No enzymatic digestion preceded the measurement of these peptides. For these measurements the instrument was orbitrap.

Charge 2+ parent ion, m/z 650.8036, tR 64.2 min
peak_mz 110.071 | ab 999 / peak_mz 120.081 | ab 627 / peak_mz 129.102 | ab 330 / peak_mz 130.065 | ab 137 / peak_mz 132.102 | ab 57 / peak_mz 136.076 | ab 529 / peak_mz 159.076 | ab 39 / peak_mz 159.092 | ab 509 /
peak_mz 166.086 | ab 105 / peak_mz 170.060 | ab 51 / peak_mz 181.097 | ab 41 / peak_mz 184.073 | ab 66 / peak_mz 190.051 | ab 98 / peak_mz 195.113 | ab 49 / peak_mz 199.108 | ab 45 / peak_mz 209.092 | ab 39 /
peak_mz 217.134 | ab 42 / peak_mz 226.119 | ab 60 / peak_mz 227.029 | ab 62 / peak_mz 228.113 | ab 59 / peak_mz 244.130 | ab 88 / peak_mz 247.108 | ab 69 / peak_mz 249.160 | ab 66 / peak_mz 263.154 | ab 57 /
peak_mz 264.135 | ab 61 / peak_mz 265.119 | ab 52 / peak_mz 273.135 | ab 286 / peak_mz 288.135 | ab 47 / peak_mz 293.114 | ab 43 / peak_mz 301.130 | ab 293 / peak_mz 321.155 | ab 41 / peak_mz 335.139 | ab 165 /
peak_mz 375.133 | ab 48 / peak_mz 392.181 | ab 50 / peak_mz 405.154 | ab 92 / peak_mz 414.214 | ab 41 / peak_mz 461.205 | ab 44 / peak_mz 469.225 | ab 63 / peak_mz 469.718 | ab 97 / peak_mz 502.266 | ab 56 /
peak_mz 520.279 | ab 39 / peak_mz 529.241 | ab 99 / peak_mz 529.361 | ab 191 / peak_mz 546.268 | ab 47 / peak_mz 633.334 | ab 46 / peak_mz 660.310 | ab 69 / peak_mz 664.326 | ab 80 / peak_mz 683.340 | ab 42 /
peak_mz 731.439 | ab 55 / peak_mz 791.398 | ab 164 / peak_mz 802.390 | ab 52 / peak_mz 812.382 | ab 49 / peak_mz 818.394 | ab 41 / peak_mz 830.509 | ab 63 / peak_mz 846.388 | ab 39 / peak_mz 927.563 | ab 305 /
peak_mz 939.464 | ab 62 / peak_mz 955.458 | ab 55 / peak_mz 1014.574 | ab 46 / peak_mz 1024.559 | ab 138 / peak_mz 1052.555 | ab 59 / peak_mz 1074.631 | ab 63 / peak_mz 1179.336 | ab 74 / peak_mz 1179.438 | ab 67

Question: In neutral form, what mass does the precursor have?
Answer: The value is 1299.593 Da, the product of (m/z − 1.00728) and 2.

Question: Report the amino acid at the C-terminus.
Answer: Phenylalanine, symbol F.

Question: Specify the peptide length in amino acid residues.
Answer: The peptide has 9 residues.

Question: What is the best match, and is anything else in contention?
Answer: HYLDKYEWF
Assignment confidence: fairly confident

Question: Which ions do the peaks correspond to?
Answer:
  110.071 imm H
  120.081 imm F
  136.076 imm Y
  159.092 imm W
  166.086 y1
  244.130 int(DK)
  265.119 int(YE-CO)
  273.135 a2
  293.114 int(YE)
  301.130 b2
  392.181 int(YLD)
  414.214 b3
  520.279 int(YLDK)
  529.241 b4
  802.390 b6-H2O

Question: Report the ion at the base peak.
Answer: mz=110.071; ion=imm H; description=the immonium ion of histidine

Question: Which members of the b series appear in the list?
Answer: b2, b3 and b4.